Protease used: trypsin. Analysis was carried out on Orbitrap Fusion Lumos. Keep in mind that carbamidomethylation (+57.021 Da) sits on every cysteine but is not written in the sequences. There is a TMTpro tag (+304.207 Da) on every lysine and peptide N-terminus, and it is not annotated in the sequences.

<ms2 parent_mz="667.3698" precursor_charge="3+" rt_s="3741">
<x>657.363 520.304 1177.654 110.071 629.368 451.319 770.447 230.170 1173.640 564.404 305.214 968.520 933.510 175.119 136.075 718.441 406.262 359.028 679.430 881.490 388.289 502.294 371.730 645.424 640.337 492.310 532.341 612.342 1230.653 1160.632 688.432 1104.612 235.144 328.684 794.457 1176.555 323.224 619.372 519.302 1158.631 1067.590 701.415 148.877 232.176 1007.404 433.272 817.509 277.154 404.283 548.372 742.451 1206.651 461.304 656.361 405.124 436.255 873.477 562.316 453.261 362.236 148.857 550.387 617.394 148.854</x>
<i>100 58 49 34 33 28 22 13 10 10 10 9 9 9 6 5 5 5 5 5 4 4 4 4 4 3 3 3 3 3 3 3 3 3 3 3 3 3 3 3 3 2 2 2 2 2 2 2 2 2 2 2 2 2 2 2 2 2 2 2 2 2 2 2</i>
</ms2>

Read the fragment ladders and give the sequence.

Neutral precursor mass: 1999.088 Da, from m/z 667.3698 at charge 3+.

y ions read from the C-terminal end; the starting point is water plus a proton (19.018):
y1 451.319: +432.301 = K(+304.21)
y2 564.404: +113.085 = L/I
y3 679.430: +115.026 = D
y4 794.457: +115.027 = D
y5 881.490: +87.033 = S
y6 968.520: +87.030 = S
y7 1067.590: +99.070 = V
y8 1230.653: +163.063 = Y
From the last y ion to the whole peptide (MH+): 769.44 = a gap (residues unknown)

Start at 1.007 (a proton) and follow the b series from the N-terminus:
b1 406.262: +405.255 = T with the terminal +304.21
b2 520.304: +114.042 = N
b3 657.363: +137.059 = H
b4 770.447: +113.084 = L/I
b5 933.510: +163.063 = Y
b(n) 1206.651: +273.141 = a gap (residues unknown)

TNHIYVSSDDIK is the matched peptide, and its calculated mass is 1999.087 Da. The masses do not tell L from I, so that choice is not read from the ladders.

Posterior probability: 99%
Interpreted peaks:
451.319: y1
564.404: y2
679.430: y3
794.457: y4
881.490: y5
968.520: y6
1067.590: y7
1230.653: y8
406.262: b1
520.304: b2
657.363: b3
770.447: b4
933.510: b5
1206.651: b8
502.294: b2-H2O
640.337: b3-NH3
492.310: a2
629.368: a3
742.451: a4
277.154: internal IY
405.124: internal SSDD
110.071: imm(H)
136.075: imm(Y)
305.214: tag ion